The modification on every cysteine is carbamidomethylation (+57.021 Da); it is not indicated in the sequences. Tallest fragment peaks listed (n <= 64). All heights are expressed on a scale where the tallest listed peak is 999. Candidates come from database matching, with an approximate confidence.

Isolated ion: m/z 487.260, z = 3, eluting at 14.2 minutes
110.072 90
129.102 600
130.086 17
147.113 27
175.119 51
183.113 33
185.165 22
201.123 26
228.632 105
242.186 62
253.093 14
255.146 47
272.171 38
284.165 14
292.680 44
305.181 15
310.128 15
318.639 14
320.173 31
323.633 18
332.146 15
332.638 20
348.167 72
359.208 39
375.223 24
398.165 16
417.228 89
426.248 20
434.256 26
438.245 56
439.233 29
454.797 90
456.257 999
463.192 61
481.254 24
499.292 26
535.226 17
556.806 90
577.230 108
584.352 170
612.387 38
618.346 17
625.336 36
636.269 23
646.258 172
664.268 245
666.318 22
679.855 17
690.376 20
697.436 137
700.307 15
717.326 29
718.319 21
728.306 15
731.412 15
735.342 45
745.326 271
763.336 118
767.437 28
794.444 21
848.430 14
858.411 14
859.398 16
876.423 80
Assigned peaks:
m/z 110.07: immonium H
m/z 175.12: y1
m/z 183.11: a2
m/z 228.63: y4(2+)
m/z 242.19: int(LK)
m/z 253.09: int(HD)
m/z 255.15: y2-NH3
m/z 272.17: y2
m/z 284.17: y5-NH3(2+)
m/z 292.68: y5(2+)
m/z 320.17: a3
m/z 323.63: b6-H2O(2+)
m/z 332.64: b6(2+)
m/z 348.17: b3
m/z 417.23: y11(3+)
m/z 438.25: y4-H2O
m/z 439.23: y4-NH3
m/z 456.26: y4
m/z 463.19: b4
m/z 481.25: precursor-H2O(3+)
m/z 499.29: y9(2+)
m/z 556.81: y10(2+)
m/z 584.35: y5
m/z 625.34: y11(2+)
m/z 646.26: b6-H2O
m/z 664.27: b6
m/z 697.44: y6
m/z 735.34: a7
m/z 745.33: b7-H2O
m/z 763.34: b7
m/z 848.43: a8
m/z 858.41: b8-H2O
m/z 859.40: b8-NH3
m/z 876.42: b8
Best candidate: (pyro)-QVHDNSVLKPSPR
Probability: 99%
Matched intensity: 71%
Backbone bonds with an ion: 9 of 12
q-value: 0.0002
From protein: Cell shape-determining protein MreB (mreB, H9L4S9)
Organism: Vibrio cholerae

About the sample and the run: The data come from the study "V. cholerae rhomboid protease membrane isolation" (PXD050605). Sampled organism(s): Vibrio cholerae O1 biovar El Tor str. N16961. Conditions of this sample: strain: N16961; material: membrane fraction; fraction: gel band 10. Digest: trypsin. Mass spectrometer: Orbitrap Fusion Lumos.